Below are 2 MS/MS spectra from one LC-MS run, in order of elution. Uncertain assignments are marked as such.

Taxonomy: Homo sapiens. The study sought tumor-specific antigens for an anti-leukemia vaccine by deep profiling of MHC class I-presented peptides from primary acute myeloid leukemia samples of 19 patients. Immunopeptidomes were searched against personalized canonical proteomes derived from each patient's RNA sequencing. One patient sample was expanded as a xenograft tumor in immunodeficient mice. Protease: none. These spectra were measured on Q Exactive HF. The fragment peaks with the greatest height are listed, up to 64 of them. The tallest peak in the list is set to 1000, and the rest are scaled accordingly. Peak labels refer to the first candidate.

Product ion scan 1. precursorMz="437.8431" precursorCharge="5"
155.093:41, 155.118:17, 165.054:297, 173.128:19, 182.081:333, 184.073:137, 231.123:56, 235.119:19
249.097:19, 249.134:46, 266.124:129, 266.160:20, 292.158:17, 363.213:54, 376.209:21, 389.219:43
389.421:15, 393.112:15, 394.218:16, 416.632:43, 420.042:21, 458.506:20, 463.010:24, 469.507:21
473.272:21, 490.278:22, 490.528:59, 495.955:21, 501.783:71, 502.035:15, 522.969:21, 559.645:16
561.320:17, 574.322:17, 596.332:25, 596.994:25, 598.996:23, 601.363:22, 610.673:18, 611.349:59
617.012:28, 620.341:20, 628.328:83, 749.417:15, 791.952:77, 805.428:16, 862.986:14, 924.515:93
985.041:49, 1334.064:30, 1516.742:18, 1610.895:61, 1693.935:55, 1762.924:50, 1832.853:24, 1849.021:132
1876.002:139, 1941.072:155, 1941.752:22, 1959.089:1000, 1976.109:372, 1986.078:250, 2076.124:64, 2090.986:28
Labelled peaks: -
Likeliest peptide: unknown

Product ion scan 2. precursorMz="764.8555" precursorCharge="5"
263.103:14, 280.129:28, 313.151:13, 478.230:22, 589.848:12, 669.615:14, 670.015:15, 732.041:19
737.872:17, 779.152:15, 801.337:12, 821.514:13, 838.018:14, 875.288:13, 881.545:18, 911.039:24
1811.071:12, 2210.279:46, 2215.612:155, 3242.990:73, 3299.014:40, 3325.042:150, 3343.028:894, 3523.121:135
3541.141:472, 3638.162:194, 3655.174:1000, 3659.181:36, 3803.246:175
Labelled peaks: -
Likeliest peptide: unknown